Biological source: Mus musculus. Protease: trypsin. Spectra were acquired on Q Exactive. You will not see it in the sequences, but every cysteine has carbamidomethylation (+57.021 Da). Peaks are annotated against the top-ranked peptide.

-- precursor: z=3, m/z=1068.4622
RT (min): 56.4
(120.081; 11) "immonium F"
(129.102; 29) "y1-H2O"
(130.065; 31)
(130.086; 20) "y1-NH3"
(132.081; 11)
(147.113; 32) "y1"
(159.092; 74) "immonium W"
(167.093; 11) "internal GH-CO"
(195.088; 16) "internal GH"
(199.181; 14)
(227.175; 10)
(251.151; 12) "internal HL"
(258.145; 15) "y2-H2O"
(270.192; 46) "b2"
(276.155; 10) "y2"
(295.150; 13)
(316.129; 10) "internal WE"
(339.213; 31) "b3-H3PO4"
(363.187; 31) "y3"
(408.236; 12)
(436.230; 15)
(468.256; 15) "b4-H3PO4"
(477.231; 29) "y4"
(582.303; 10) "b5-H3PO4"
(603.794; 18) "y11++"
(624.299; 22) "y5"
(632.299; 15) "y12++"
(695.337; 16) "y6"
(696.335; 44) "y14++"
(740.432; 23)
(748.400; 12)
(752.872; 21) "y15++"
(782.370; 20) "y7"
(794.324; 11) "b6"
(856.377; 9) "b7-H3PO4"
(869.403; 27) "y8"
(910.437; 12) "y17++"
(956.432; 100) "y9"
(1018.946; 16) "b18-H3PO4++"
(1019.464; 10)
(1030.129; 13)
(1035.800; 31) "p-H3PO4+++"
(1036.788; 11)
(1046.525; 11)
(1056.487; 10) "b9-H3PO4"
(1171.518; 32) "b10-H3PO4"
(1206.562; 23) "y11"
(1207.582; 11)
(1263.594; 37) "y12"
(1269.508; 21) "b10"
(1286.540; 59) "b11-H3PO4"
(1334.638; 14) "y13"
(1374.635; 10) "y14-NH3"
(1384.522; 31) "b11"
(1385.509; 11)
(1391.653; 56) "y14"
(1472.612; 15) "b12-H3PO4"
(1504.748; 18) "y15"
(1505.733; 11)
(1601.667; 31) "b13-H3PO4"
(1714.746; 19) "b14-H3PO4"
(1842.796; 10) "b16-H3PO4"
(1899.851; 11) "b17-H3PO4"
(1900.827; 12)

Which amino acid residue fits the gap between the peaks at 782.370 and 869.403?
gap=87.033; residue=serine (S); residue mass=87.032

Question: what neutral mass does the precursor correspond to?
3202.365 Da; that is (m/z − 1.00728) times 3.

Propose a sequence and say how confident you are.
RLS[Phospho]ENNCSLDDWEIGAGHLSSSAFNSEK - very high, 99%

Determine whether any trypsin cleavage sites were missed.
1 (after R1).

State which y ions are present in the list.
y1, y2, y3, y4, y5, y6, y7, y8, y9, y11, y12, y13, y14, y15 and y17.

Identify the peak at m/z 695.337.
m/z 695.337 is identified as y6, representing the last 6 residues (AFNSEK), charge 1+.

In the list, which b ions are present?
b2, b6, b10 and b11.